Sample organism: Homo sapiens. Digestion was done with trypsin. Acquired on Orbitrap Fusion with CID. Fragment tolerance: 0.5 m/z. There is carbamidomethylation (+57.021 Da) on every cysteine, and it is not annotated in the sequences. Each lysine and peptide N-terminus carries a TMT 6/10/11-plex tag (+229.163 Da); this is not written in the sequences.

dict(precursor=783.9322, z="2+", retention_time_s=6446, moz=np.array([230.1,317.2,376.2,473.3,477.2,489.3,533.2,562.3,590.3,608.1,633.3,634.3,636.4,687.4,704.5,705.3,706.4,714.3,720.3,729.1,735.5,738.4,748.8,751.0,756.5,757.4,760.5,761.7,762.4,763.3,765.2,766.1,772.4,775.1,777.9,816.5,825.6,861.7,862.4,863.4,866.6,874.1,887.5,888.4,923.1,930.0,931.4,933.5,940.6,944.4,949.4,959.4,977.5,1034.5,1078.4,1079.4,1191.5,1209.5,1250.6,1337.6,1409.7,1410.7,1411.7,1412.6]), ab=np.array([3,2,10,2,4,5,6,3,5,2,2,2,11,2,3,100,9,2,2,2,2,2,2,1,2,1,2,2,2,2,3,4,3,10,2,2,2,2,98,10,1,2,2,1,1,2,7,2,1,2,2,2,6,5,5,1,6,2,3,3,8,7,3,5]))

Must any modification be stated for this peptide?
No, there is none to report.

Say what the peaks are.
376.2 = y1 +K, 489.3 = y2 +L, 636.4 = y3 +F, 862.4 = y5 +PE, 977.5 = y6 +D, 1250.6 = y8 +CL, 317.2 = b1 +S, 477.2 = b2 +C, 590.3 = b3 +L, 705.3 = b4 +D, 931.4 = b6 +PE, 1078.4 = b7 +F, 1191.5 = b8 +L, 959.4 = y6-18, 687.4 = b4-18, 562.3 = a3, 775.1 = prec-18^2+, 706.4 = b4 isotope, 863.4 = y5 isotope, 1079.4 = b7 isotope

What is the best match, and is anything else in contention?
SCLDPEFLK 99%